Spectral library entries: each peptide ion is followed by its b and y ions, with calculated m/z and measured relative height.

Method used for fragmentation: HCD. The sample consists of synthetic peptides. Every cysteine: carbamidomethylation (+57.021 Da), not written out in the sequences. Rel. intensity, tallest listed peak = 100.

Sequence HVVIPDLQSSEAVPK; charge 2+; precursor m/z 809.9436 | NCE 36
147.113  12 [y1+]
237.135  100 [b2+]
244.166  69 [y2+]
336.203  76 [b3+]
343.234  4 [y3+]
387.729  8 [b7++]
414.271  4 [y4+]
449.287  35 [b4+]
451.758  4 [b8++]
495.274  3 [b9++]
543.314  2 [y5+]
585.804  1 [y11++]
630.346  2 [y6+]
661.367  15 [b6+]
717.378  3 [y7+]
774.451  8 [b7+]
902.509  5 [b8+]
958.520  3 [y9+]
989.541  2 [b9+]
1170.600  12 [y11+]
1205.616  3 [b11+]
1276.653  5 [b12+]
1283.684  2 [y12+]
1375.722  2 [b13+]
1382.753  4 [y13+]

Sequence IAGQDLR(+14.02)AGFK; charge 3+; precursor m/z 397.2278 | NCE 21
147.113  1 [y1+]
185.128  9 [b2+]
353.224  12 [y6++]
410.737  2 [y7++]
474.767  2 [y8++]
485.235  2 [b5+]
503.277  74 [y9++]
538.796  100 [y10++]
705.441  2 [y6+]
820.468  1 [y7+]

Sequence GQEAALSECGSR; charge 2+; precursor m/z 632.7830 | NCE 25
175.119  3 [y1+]
186.087  51 [b2+]
262.151  2 [y2+]
315.130  28 [b3+]
319.172  7 [y3+]
386.167  16 [b4+]
404.685  1 [y7++]
457.204  23 [b5+]
479.203  15 [y4+]
540.243  8 [y10++]
570.288  18 [b6+]
604.272  2 [y11++]
608.246  23 [y5+]
657.320  5 [b7+]
695.278  100 [y6+]
786.363  2 [b8+]
808.362  72 [y7+]
879.399  64 [y8+]
950.436  47 [y9+]
1079.479  45 [y10+]

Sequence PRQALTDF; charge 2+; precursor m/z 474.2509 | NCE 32
166.086  97 [y1+]
227.132  14 [b4++]
254.161  22 [b2+]
281.113  48 [y2+]
283.674  11 [b5++]
334.198  5 [b6++]
382.220  7 [b3+]
391.711  23 [b7++]
453.257  71 [b4+]
566.341  85 [b5+]
667.389  43 [b6+]
782.416  100 [b7+]